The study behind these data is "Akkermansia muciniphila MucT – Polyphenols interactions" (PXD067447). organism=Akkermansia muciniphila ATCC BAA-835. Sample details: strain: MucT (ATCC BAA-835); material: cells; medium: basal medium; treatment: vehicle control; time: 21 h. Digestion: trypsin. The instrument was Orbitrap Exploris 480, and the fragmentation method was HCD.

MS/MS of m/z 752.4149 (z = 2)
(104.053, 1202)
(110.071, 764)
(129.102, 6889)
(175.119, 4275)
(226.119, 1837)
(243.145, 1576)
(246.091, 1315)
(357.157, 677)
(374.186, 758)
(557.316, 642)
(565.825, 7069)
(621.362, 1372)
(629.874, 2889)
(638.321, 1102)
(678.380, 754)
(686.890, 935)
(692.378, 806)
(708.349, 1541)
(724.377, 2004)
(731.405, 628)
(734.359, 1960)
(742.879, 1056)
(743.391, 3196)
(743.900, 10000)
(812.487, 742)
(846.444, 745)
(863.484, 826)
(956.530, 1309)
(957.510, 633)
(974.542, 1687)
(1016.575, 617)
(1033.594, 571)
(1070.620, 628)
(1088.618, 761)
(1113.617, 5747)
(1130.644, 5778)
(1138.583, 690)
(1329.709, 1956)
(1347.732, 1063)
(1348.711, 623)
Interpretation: MNKPGLAALNYRR 0.99
Modified residues: none | Bonds covered: 6 of 12 | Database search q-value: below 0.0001 | Residues the ladder does not order: G5-L6, A7-R12
Marked peaks:
(104.053, 1202) [imm. M]
(110.071, 764) [?]
(129.102, 6889) [?]
(175.119, 4275) [y1]
(226.119, 1837) [?]
(243.145, 1576) [internal NK]
(246.091, 1315) [b2]
(357.157, 677) [b3-NH3]
(374.186, 758) [b3]
(557.316, 642) [y10-NH3^2]
(565.825, 7069) [y10^2]
(621.362, 1372) [y11-NH3^2]
(629.874, 2889) [y11^2]
(638.321, 1102) [?]
(678.380, 754) [y12-NH3^2]
(686.890, 935) [y12^2]
(692.378, 806) [?]
(708.349, 1541) [?]
(724.377, 2004) [?]
(731.405, 628) [?]
(734.359, 1960) [?]
(742.879, 1056) [?]
(743.391, 3196) [?]
(743.900, 10000) [p-NH3^2]
(812.487, 742) [?]
(846.444, 745) [?]
(863.484, 826) [y7]
(956.530, 1309) [?]
(957.510, 633) [?]
(974.542, 1687) [?]
(1016.575, 617) [?]
(1033.594, 571) [y9]
(1070.620, 628) [?]
(1088.618, 761) [?]
(1113.617, 5747) [y10-NH3]
(1130.644, 5778) [y10]
(1138.583, 690) [?]
(1329.709, 1956) [b12]
(1347.732, 1063) [?]
(1348.711, 623) [?]